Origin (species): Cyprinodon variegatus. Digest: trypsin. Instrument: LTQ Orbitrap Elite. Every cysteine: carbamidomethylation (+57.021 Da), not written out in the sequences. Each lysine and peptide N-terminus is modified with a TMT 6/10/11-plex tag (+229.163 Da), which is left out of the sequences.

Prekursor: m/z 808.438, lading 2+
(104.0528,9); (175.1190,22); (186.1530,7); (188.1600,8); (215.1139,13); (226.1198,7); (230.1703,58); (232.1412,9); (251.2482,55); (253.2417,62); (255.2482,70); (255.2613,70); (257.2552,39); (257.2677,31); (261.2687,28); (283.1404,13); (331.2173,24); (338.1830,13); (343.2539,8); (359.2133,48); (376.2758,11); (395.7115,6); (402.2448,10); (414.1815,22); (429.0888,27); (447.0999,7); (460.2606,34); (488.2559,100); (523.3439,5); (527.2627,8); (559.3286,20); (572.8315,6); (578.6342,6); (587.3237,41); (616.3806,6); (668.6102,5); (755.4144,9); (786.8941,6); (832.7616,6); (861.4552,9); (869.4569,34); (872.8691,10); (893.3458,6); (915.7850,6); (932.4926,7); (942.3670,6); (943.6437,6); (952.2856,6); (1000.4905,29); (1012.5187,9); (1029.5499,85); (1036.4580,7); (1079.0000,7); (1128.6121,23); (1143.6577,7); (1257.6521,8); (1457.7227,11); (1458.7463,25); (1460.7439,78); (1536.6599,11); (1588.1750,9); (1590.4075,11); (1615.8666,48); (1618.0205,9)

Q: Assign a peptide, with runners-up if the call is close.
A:
* EEVPAGGMITGIGR (confidence 0.99)

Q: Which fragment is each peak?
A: 175.1190 -> y1, 232.1412 -> y2, 402.2448 -> y4, 616.3806 -> y6, 861.4552 -> y9, 932.4926 -> y10, 1029.5499 -> y11, 1128.6121 -> y12, 1257.6521 -> y13, 359.2133 -> b1, 488.2559 -> b2, 587.3237 -> b3, 755.4144 -> b5, 869.4569 -> b7, 1000.4905 -> b8, 215.1139 -> y2-NH3, 1012.5187 -> y11-NH3, 331.2173 -> a1, 460.2606 -> a2, 559.3286 -> a3, 1615.8666 -> parent, 226.1198 -> int. PAG, 283.1404 -> int. PAGG, 414.1815 -> int. PAGGM, 527.2627 -> int. PAGGMI, 104.0528 -> immonium M, 230.1703 -> cleaved tag

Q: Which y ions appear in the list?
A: y1, y2, y4, y6, y9, y10, y11, y12 and y13.

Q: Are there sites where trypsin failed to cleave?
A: Zero missed sites.

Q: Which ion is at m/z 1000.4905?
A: m/z 1000.4905 corresponds to b8, i.e. the first 8 residues (EEVPAGGM), charge 1+.